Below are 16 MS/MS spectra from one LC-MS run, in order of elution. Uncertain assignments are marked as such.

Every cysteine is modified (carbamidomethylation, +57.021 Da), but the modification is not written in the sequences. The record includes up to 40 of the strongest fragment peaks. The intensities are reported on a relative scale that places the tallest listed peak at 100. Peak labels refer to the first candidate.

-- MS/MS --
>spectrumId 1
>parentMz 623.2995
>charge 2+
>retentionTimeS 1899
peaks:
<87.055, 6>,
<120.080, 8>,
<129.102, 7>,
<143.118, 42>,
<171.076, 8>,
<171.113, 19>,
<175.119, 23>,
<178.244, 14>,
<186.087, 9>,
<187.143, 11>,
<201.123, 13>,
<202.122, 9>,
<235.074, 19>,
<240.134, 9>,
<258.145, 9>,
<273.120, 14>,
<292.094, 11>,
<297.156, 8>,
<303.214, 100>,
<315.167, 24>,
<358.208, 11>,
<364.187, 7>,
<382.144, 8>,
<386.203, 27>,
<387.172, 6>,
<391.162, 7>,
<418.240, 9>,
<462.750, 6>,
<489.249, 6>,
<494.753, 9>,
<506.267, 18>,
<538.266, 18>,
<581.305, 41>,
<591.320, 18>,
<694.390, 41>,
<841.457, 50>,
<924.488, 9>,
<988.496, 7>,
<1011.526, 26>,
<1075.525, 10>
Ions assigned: no assignments
Top hit: unknown
Part of the spectrum fits: GLSM(ox)FIYDKR (2+), giving b2 171.113, y1 175.119, b3 258.145, y2 303.214, y3 418.240, y4 581.305, y5 694.390, y6 841.457, y7 988.496, y8 1075.525

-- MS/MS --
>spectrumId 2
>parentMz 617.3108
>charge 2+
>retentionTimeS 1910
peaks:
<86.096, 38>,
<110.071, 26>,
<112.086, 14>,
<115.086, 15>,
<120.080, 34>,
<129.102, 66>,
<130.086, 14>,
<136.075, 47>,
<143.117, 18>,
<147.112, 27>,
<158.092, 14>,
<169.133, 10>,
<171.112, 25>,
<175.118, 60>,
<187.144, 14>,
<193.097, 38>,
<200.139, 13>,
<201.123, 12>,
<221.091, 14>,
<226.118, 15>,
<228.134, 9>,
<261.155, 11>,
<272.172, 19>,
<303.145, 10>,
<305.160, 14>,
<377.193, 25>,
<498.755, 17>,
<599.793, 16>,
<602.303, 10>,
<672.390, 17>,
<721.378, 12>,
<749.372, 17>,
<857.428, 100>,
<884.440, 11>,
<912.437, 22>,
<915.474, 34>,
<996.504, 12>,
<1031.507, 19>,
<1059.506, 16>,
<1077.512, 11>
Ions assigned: no assignments
Top hit: unassigned

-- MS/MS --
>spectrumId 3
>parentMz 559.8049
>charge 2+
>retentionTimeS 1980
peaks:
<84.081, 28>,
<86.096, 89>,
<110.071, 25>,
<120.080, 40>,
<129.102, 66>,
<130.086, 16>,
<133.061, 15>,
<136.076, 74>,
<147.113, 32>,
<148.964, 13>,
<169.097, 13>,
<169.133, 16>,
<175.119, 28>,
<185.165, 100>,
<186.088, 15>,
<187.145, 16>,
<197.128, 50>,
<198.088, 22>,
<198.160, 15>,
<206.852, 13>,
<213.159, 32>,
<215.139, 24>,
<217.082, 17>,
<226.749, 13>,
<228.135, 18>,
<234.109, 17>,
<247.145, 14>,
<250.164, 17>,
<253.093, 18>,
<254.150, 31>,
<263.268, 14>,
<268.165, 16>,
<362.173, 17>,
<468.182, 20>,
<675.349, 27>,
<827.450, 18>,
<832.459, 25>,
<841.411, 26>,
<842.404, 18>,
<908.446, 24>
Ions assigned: no assignments
Top hit: unknown

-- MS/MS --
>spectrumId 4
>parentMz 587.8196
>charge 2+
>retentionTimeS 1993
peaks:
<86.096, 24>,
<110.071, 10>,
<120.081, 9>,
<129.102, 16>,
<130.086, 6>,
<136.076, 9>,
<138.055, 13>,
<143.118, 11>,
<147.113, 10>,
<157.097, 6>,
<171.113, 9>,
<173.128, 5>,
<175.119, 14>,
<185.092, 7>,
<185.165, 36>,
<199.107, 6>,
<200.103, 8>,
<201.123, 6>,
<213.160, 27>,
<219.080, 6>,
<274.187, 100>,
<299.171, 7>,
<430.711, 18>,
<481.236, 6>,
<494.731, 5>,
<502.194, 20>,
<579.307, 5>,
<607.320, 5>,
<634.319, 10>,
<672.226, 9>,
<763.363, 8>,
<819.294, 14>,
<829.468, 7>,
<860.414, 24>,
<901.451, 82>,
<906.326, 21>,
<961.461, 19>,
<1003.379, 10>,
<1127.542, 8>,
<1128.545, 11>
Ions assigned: no assignments
Top hit: no peptide assigned

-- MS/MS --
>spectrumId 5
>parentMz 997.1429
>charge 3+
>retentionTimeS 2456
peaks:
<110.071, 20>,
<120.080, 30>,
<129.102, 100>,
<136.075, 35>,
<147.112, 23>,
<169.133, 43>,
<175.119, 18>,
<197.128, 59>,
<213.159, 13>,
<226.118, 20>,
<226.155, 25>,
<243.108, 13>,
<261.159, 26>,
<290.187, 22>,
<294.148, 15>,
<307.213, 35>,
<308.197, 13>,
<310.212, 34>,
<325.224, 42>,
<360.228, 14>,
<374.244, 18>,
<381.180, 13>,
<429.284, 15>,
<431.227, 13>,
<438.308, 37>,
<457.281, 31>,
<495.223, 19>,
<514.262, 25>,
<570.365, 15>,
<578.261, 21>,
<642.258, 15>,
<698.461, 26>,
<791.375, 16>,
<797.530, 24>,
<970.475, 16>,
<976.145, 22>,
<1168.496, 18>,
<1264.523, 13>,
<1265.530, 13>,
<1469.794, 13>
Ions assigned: imm. F 120.080, y1-H2O 129.102, y1 147.112, b2 226.155, y2 294.148, b3-H2O 307.213, b3-NH3 308.197, int(PVI) 310.212, b3 325.224, int(VIF) 360.228, int(IFL) 374.244, y3 381.180, y4-CH4SO 431.227, b4 438.308, int(PVIF) 457.281, y4 495.223, int(PVIFL) 570.365, y5-CH4SO 578.261, y5 642.258, b6 698.461, y7-CH4SO 791.375, b7 797.530, y10-CH4SO 1168.496, b13 1469.794
Top hit: KPVIFLVNQLDSDKCDFDNVM(ox)NSM(ox)K
Estimated probability: 90%

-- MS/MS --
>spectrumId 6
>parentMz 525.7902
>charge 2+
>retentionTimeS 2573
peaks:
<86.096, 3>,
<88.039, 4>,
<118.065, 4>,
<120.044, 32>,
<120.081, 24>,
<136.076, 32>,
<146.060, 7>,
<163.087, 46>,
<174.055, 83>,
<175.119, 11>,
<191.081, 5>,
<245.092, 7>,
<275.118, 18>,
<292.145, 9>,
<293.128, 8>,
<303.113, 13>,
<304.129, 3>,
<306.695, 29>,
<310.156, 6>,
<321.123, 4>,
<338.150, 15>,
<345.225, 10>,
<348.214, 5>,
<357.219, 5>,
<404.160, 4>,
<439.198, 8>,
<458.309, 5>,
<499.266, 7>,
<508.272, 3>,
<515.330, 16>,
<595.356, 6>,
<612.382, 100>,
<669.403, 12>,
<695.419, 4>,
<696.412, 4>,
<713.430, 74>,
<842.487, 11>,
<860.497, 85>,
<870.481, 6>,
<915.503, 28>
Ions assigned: no assignments
Top hit: none found

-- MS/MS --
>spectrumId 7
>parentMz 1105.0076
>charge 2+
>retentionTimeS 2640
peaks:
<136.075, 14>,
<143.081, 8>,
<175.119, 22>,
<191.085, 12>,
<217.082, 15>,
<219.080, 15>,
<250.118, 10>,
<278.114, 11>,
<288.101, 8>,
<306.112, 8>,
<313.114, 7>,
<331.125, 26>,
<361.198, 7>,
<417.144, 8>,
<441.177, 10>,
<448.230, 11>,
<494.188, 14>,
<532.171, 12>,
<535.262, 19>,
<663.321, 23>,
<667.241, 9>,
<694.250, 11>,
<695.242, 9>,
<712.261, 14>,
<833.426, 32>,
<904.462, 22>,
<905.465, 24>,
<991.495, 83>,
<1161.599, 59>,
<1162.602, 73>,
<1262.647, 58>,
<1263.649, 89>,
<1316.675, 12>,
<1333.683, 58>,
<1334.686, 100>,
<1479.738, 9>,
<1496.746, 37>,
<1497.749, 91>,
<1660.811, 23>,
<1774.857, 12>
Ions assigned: no assignments
Top hit: not identified
Part of the spectrum fits: SMSENYYATGLSAGIQSSWR (2+), giving y1 175.119, b2 219.080, b3 306.112, y2 361.198, y3 448.230, y4 535.262, y5 663.321, b6 712.261, y7 833.426, y8 904.462, y9 991.495, y11 1161.599, y12 1262.647, y13 1333.683, y14 1496.746

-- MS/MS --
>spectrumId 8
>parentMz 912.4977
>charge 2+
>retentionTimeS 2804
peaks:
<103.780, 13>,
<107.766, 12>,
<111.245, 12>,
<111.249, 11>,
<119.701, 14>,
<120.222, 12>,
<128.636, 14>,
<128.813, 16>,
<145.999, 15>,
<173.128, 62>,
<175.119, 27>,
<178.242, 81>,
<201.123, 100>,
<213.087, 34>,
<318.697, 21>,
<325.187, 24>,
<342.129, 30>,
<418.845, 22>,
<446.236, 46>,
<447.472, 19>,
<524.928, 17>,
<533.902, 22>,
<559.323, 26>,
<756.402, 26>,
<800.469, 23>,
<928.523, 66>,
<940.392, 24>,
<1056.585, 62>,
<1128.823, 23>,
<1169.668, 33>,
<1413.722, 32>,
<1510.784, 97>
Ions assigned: no assignments
Top hit: unidentified

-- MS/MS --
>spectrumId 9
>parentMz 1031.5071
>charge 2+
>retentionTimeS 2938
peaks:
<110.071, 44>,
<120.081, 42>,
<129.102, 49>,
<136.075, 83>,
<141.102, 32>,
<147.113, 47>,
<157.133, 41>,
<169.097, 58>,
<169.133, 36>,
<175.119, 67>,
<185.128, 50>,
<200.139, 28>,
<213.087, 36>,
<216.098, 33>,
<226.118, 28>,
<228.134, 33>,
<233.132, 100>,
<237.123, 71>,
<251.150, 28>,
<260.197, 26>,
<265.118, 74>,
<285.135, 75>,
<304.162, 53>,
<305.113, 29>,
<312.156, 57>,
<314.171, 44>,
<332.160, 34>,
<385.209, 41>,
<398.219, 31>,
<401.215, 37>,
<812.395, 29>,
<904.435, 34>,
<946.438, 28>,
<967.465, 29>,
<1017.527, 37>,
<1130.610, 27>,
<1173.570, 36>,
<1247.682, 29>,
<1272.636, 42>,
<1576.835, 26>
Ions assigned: no assignments
Top hit: unassigned

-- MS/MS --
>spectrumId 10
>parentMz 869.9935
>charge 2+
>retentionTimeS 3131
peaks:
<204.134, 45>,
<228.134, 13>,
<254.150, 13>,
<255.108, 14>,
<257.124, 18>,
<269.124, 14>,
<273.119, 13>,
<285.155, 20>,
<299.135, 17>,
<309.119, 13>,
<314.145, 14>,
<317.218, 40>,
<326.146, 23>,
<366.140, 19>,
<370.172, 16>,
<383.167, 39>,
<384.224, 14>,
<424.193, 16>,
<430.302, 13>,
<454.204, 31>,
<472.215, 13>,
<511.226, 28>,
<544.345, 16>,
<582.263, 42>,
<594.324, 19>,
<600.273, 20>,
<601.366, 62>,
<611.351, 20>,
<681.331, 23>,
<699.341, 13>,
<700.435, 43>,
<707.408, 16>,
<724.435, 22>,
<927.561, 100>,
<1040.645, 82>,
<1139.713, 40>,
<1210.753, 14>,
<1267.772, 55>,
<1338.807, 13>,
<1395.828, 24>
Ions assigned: y2 204.134, b2 314.145, y3 317.218, y4 430.302
Top hit: (ac)-DRINNLLNQVSIIGK
Estimated probability: 50%

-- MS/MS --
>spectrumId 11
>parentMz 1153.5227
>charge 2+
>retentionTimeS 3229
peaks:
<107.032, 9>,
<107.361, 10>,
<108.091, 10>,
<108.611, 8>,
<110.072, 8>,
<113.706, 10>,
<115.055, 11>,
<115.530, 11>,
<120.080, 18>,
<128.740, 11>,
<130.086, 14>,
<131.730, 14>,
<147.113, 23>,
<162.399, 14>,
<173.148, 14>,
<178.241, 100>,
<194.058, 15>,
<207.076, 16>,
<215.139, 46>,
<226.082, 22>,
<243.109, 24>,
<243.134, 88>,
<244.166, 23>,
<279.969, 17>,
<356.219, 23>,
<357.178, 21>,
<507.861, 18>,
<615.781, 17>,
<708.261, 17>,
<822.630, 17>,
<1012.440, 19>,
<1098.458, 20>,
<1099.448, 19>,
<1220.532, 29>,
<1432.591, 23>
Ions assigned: no assignments
Top hit: unassigned

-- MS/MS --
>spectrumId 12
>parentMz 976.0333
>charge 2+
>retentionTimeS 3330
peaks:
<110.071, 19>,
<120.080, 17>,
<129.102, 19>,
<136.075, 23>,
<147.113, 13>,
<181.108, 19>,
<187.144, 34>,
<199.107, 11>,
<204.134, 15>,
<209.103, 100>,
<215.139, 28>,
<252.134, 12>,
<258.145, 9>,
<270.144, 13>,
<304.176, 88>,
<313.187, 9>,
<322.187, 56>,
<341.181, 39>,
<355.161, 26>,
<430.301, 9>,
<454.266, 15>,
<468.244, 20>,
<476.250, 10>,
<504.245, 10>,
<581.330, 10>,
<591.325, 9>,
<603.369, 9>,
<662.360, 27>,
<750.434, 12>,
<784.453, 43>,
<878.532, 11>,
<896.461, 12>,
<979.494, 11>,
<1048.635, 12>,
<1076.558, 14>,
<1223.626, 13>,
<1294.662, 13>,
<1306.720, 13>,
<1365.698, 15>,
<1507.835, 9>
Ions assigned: no assignments
Top hit: unassigned
Part of the spectrum fits: HAIPTAAYATFDGTTVEEGLKFLETLK (3+), giving y1 147.113, b2 209.103, b3 322.187, b6 591.325, y5 603.369, b7 662.360, y6 750.434, y7 878.532, b9 896.461, y9 1048.635, y11 1306.720

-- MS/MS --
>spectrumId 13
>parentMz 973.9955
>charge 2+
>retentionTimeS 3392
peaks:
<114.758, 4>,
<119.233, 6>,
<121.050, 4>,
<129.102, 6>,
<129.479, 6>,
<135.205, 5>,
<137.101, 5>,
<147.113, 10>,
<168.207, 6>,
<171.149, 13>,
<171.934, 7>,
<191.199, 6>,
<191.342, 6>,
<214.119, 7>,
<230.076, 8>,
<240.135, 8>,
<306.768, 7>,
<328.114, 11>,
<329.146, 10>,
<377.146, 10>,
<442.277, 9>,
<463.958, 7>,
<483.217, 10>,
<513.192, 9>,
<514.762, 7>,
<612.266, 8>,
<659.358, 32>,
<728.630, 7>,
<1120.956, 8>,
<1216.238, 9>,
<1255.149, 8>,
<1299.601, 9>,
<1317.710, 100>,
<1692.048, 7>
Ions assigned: no assignments
Top hit: no peptide assigned

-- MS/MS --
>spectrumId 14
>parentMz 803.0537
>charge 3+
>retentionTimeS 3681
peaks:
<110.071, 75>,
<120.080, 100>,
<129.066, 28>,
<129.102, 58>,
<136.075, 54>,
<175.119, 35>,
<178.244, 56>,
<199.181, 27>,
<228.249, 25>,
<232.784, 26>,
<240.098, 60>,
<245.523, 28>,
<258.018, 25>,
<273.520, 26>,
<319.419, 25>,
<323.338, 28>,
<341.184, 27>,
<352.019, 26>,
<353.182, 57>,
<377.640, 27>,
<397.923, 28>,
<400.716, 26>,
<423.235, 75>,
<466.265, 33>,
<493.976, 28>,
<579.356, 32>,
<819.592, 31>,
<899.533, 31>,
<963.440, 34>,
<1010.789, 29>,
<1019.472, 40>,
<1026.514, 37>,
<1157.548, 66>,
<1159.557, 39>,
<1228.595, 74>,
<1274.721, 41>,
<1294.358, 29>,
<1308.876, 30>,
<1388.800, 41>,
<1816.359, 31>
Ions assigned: imm. H 110.071, imm. F 120.080, y1 175.119, b2-NH3 240.098, b3-NH3 353.182, y3 423.235, b4-NH3 466.265, b5-NH3 579.356, y17++ 1019.472, y8 1026.514, y9 1157.548, y10 1228.595
Top hit: QQLLLDDSEHAMMMLLDFTR
Estimated probability: 90%

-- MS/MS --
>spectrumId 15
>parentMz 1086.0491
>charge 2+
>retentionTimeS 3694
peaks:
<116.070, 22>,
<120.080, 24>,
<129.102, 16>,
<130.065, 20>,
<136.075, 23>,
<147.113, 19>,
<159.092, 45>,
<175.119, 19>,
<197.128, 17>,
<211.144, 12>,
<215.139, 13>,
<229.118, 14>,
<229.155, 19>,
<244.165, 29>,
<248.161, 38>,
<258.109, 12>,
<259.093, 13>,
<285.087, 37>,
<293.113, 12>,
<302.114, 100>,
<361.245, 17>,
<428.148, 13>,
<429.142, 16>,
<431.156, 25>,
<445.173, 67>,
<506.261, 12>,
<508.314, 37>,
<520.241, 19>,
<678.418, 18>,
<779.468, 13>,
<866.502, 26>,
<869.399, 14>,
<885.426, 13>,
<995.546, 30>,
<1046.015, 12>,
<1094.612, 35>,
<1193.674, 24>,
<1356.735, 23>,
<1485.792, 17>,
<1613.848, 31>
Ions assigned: no assignments
Top hit: unassigned

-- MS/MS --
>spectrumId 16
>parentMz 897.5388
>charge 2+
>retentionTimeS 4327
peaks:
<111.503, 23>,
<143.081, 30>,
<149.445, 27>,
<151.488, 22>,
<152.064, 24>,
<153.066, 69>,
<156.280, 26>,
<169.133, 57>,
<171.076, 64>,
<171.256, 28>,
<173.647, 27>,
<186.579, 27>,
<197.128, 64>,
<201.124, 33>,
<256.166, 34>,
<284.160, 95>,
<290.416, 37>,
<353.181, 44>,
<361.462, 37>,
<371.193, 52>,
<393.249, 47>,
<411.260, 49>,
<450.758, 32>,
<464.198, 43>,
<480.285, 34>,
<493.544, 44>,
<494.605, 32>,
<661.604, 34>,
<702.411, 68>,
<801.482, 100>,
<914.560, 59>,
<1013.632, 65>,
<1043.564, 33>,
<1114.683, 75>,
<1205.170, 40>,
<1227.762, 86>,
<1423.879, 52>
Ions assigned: b3-H2O 353.181, b3 371.193, y6 702.411, y12 1423.879
Top hit: QLEAIKPRRIEEALK
Estimated probability: 35%

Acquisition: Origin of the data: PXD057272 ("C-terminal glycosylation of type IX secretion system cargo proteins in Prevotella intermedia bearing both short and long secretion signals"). Material from Prevotella intermedia ATCC 25611 = DSM 20706 was analysed. Peptides were generated by digestion with trypsin. The data come from Orbitrap Fusion Lumos.